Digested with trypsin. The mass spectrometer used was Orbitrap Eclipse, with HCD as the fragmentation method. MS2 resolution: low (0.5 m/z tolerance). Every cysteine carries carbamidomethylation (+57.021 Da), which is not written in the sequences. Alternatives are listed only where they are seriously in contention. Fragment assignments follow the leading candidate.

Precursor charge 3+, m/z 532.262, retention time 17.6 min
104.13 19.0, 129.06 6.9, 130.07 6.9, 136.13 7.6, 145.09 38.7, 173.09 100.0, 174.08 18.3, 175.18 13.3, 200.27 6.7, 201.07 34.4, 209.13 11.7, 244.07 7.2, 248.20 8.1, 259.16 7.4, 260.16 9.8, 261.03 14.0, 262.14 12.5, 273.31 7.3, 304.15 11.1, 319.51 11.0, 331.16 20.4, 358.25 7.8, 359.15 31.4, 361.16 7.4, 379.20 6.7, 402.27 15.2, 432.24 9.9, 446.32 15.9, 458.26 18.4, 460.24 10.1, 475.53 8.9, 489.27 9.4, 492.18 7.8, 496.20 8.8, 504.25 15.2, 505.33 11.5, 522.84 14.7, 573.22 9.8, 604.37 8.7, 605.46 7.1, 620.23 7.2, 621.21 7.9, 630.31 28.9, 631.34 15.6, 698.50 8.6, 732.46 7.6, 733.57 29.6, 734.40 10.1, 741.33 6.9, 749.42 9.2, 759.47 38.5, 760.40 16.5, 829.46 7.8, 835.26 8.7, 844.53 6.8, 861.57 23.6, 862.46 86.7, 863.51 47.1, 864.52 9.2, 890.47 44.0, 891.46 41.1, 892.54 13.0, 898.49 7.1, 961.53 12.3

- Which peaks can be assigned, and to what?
  331.16: y2 +RR | 259.16: y4 2+ +EG | 460.24: y8 2+ | 573.22: y10 2+ +EP | 489.27: b9 2+ | 604.37: b11 2+ +TE | 209.13: a2 | 733.57: b7 or y6 | 862.46: y7 or b8

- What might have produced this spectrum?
  VHGREPGEDTEGRR
Confidence: 0.98

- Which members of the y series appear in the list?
  y2, y4, y8 and y10.